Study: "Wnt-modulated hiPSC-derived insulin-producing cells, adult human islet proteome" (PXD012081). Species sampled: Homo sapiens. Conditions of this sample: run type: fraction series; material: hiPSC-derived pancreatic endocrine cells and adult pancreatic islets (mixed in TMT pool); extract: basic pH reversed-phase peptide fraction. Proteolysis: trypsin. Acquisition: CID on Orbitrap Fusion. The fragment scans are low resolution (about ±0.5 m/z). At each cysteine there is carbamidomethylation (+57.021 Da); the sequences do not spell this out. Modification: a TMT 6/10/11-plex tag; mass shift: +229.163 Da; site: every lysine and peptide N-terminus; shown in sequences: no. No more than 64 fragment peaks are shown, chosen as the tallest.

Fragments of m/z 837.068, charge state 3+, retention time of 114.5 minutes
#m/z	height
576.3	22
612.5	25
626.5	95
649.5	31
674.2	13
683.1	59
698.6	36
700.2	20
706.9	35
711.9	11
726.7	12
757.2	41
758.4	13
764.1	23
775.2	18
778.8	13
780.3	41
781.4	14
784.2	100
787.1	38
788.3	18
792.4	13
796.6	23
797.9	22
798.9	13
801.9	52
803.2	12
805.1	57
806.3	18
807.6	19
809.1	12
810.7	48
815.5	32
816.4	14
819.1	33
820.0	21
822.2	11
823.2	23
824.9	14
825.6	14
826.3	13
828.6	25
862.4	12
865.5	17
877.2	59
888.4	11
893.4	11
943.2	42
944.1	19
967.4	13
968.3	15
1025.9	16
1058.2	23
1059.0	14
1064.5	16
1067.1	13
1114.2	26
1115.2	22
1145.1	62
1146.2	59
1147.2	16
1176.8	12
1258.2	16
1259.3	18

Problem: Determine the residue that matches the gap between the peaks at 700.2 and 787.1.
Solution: The observed gap, 86.9, agrees with the residue mass of serine (S), 87.0.

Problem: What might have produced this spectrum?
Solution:
1) NDLQSPTEHISDYGFGGVMGR - 99%

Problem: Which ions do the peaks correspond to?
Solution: y8+ 780.3; y9+ 943.2; y10+ 1058.2; y11+ 1145.1; y12+ 1258.2; y13++ 698.6; y19++ 1025.9; b4+ 700.2; b5+ 787.1; b8+ 1114.2; b12++ 784.2; b13++ 865.5; b10++ or b4-NH3+ 683.1; b15++ or b7-H2O+ 967.4; y8+ isotope 781.4; b5+ isotope 788.3; y9+ isotope 944.1; y10+ isotope 1059.0; b8+ isotope 1115.2

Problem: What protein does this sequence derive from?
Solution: SLIT-ROBO Rho GTPase-activating protein 3 (SRGAP3, O43295), residues 833 to 853.

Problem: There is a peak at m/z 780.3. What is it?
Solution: m/z 780.3: y8+, the last 8 residues (GFGGVMGR), charge 1+.

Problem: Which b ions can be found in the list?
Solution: b4, b5, b8, b12 and b13.